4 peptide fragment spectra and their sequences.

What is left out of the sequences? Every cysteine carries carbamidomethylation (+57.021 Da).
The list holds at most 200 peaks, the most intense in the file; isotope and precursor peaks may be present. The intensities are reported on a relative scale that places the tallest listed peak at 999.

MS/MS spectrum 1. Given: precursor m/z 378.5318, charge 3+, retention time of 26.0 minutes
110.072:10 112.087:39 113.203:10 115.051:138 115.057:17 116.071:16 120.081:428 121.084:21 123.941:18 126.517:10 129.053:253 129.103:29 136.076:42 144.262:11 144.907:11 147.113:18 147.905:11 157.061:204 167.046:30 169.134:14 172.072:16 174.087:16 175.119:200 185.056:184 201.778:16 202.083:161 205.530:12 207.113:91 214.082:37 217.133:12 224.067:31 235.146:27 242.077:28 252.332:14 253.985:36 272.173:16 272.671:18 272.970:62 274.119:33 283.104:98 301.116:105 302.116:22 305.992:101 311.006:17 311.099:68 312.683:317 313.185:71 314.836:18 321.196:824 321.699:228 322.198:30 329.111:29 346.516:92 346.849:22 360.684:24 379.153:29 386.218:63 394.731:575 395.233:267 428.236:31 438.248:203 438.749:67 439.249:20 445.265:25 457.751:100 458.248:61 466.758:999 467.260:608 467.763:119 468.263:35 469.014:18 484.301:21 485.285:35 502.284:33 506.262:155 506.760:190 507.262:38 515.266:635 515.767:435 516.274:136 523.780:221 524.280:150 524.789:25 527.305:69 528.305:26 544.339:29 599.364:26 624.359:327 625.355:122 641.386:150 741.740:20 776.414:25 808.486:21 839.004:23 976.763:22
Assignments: y1 (175.119) | y3 (445.265) | y4 2+ (272.671) | y5 (641.386) | y5 2+ (321.196) | y6 2+ (394.731) | y7 2+ (438.248) | y8 2+ (466.758) | y9 2+ (523.780) | b2 (202.083) | y3-NH3 (428.236) | y4-NH3 (527.305) | y5-NH3 (624.359) | y5-NH3 2+ (312.683) | y6-NH3 2+ (386.218) | y8-H2O 2+ (457.751) | y9-NH3 2+ (515.266) | b2-NH3 (185.056) | b3-NH3 (242.077) | b4-NH3 (329.111) | a2 (174.087) | NG internal (172.072) | imm(R-NH3) (112.087) | imm(F) (120.081) | imm(F) iso1 (121.084) | y5-NH3 2+ iso1 (313.185) | y5 2+ iso1 (321.699) | y5 2+ iso2 (322.198) | y6 2+ iso1 (395.233) | y7 2+ iso1 (438.749) | y7 2+ iso2 (439.249) | y8 2+ iso1 (467.260) | y8 2+ iso2 (467.763) | y8 2+ iso3 (468.263) | y9-NH3 2+ iso1 (515.767) | y9 2+ iso1 (524.280) | y4-NH3 iso1 (528.305)
Candidate: SNGSFPVNRR
How sure: 99%
Theoretical neutral mass: 1132.5738 Da
Precursor error: -0.2 ppm
Explained intensity: 73%
Source protein: D(2) dopamine receptor (DRD2, P14416)
Residues the ladder does not order: N8-R9

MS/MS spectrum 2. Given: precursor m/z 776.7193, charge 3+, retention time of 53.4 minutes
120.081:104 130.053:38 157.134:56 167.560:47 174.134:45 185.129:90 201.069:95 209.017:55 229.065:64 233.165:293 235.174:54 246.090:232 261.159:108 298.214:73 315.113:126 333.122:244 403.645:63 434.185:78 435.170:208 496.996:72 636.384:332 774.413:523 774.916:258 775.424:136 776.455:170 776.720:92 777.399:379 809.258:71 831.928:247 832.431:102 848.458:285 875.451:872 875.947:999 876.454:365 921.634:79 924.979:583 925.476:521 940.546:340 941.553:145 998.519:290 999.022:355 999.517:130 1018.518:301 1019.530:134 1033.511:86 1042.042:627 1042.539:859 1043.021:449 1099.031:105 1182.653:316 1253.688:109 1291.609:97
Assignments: y5 (636.384) | y7 (848.458) | y13 2+ (774.413) | y14 2+ (831.928) | y15 2+ (875.451) | y16 2+ (924.979) | y17 2+ (998.519) | y18 2+ (1042.042) | y19 2+ (1099.031) | b2 (246.090) | b3 (333.122) | y18-NH3 2+ (1033.511) | b2-NH3 (229.065) | b3-H2O (315.113) | precursor 3+ (776.720) | imm(F) (120.081) | y13 2+ iso1 (774.916) | y13 2+ iso2 (775.424) | y14 2+ iso1 (832.431) | y15 2+ iso1 (875.947) | y15 2+ iso2 (876.454) | y16 2+ iso1 (925.476) | y17 2+ iso1 (999.022) | y17 2+ iso2 (999.517) | y18 2+ iso1 (1042.539)
Candidate: MNSFVSDFGRPLEPDKVFSR
How sure: 90%
Theoretical neutral mass: 2327.1369 Da
Precursor error: -0.3 ppm
Explained intensity: 68%
Source protein: Melanocortin-2 receptor accessory protein 2 (MRAP2, Q96G30)
Residues the ladder does not order: F8-E13, P14-D15, K16-R20

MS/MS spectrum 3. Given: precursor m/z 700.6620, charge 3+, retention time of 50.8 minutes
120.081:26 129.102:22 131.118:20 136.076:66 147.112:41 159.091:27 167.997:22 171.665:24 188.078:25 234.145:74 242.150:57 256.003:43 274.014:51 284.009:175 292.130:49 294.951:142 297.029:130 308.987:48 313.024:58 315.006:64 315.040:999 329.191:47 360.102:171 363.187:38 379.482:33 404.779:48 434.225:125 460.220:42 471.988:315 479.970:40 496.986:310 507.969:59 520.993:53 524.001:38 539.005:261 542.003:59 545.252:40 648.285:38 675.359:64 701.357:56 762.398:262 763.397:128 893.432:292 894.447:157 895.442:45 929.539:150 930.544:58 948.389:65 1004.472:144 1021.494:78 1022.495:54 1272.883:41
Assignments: y1 (147.112) | y2 (234.145) | y3 (363.187) | y4 (434.225) | y6 (675.359) | y7 (762.398) | y8 (893.432) | y9 (1021.494) | y1-H2O (129.102) | y5-NH3 (545.252) | y9-NH3 (1004.472) | b9-H2O (948.389) | LQMS internal (460.220) | imm(W) (159.091) | y7 iso1 (763.397) | y9 iso1 (1022.495)
Candidate: WGSQSTMSTLQMSLQAESK
How sure: 90%
Theoretical neutral mass: 2098.9663 Da
Precursor error: -1.0 ppm
Explained intensity: 27%
Source protein: C-type lectin domain family 14 member A (CLEC14A, Q86T13)
Residues the ladder does not order: W1-L10, L14-Q15

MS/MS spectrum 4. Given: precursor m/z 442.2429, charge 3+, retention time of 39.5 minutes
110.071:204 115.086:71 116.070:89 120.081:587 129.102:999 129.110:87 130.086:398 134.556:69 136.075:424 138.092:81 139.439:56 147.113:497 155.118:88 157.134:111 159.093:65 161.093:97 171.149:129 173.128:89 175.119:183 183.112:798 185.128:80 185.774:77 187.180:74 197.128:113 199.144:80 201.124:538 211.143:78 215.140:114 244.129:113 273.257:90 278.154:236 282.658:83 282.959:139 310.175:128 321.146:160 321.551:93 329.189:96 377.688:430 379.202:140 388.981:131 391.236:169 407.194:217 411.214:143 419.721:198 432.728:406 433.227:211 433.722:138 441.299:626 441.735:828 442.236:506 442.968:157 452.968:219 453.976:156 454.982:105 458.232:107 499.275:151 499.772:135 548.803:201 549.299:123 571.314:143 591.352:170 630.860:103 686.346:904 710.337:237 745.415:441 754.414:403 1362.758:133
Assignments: y1 (147.113) | y2 (278.154) | y3 (391.236) | y5 (591.352) | y6 (754.414) | y8 2+ (499.275) | y9 2+ (548.803) | b5 (571.314) | y1-H2O (129.102) | y1-NH3 (130.086) | b3-H2O (310.175) | a2 (201.124) | DKY internal (407.194) | imm(Y) (136.075) | y8 2+ iso1 (499.772)
Candidate: EVVDKYSLIMK
How sure: 99%
Theoretical neutral mass: 1323.7108 Da
Precursor error: -3.0 ppm
Explained intensity: 31%
Source protein: Desmocollin-3 (DSC3, Q14574)
Residues the ladder does not order: E1-V2, D4-K5, S7-L8

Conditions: Material from Homo sapiens was analysed. Enzyme: trypsin. The technique used to fragment the peptides was HCD.